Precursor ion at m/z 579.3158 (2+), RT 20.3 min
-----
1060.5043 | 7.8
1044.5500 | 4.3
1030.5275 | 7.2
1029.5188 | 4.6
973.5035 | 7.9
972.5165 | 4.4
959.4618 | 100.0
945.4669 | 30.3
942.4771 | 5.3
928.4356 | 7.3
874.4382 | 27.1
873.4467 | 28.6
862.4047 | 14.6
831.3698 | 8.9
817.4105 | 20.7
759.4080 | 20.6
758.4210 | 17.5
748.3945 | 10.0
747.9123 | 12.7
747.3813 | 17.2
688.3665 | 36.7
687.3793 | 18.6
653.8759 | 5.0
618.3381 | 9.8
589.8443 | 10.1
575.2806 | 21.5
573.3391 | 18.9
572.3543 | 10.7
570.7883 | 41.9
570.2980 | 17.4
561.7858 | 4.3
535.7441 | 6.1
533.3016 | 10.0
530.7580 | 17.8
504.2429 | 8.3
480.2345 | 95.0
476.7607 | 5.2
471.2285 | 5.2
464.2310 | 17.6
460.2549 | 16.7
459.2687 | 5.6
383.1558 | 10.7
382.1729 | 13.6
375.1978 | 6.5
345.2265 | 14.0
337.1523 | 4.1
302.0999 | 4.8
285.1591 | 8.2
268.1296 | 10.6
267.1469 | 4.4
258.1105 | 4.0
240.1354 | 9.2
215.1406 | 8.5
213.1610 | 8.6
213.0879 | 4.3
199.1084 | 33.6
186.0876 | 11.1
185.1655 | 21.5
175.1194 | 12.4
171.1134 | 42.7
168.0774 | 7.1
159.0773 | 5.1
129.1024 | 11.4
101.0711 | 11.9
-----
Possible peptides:
1) LVQELAEAER - 99%
Mods: none | Calculated mass: 1156.6088 Da | Precursor mass error: +7.1 ppm | Backbone bonds with an ion: 7 of 9 | Protein match: DNA primase (dnaG, A0A1M6A5H1) | Order not shown by the fragments: L1-V2, A8-E9
Assigned peaks: 101.0711 = imm. Q | 175.1194 = y1 | 185.1655 = a2 | 213.1610 = b2 | 375.1978 = y3 | 464.2310 = y8-H2O²⁺ | 504.2429 = y4 | 575.2806 = y5 | 688.3665 = y6 | 817.4105 = y7 | 928.4356 = y8-NH3 | 945.4669 = y8

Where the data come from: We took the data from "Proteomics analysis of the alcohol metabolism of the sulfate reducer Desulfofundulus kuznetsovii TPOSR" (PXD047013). In terms of species, the sample is from Desulfofundulus sp. TPOSR. Sample conditions: strain: TPOSR (DSM 110707); genome: GCF_011393055.1; material: cells; treatment: lactate (20 mM) as electron donor; time: mid-exponential phase. Digestion was done with trypsin. For these measurements the instrument was Orbitrap Exploris 480 and fragmentation was done by HCD.